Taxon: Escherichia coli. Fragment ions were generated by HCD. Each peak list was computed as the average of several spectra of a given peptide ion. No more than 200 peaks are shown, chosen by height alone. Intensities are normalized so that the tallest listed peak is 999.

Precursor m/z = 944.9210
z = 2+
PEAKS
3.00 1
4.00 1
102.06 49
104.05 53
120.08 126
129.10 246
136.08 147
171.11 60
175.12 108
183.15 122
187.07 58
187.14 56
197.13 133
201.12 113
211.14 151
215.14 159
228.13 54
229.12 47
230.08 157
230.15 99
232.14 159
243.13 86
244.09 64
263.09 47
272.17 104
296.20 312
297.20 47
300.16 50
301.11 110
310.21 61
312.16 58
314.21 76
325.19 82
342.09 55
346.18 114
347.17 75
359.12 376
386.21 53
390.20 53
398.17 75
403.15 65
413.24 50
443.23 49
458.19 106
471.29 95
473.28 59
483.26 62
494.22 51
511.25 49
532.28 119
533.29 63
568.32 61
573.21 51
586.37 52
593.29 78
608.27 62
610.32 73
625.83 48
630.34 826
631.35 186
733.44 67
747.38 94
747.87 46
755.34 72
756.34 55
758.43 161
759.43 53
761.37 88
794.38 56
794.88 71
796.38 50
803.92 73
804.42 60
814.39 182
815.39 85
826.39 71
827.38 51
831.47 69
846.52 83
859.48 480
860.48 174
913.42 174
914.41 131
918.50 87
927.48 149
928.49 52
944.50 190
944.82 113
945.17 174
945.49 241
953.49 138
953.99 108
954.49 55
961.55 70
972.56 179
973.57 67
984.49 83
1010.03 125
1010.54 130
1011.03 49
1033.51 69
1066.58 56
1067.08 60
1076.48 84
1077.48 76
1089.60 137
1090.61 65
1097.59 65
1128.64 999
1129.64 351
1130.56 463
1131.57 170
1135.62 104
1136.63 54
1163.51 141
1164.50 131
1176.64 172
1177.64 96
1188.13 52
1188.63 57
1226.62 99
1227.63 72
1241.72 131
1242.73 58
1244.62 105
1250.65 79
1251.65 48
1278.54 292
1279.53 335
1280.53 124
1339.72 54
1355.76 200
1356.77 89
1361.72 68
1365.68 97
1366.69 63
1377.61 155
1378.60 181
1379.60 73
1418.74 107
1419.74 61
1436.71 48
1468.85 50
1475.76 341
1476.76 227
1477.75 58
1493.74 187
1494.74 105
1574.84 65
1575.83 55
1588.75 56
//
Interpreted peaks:
m/z 175.12: y1 +R
m/z 232.14: y2 +G
m/z 346.18: y3 +N
m/z 608.27: y5 +FD
m/z 755.34: y6 +F
m/z 826.39: y7 +A
m/z 913.42: y8 +S
m/z 1076.48: y9 +Y
m/z 1163.51: y10 +S
m/z 1278.54: y11 +D
m/z 1377.61: y12 +V
m/z 794.38: y14++ +PL
m/z 187.07: b2 +GE
m/z 494.22: b5-H2O
m/z 593.29: b6-H2O
m/z 102.06: imm(E)
m/z 120.08: imm(F)
m/z 136.08: imm(Y)
m/z 756.34: y6 13C
m/z 794.88: y14++ 13C
m/z 827.38: y7 13C
m/z 914.41: y8 13C
m/z 1077.48: y9 13C
m/z 1164.50: y10 13C
m/z 1279.53: y11 13C
m/z 1280.53: y11 13C2
m/z 1378.60: y12 13C
m/z 1379.60: y12 13C2
Candidates:
* GEN[+0.9840]PLVDSYSAFFDNGR - fairly confident
Molecular formula: C83H117N21O30
Share of listed intensity explained: 18%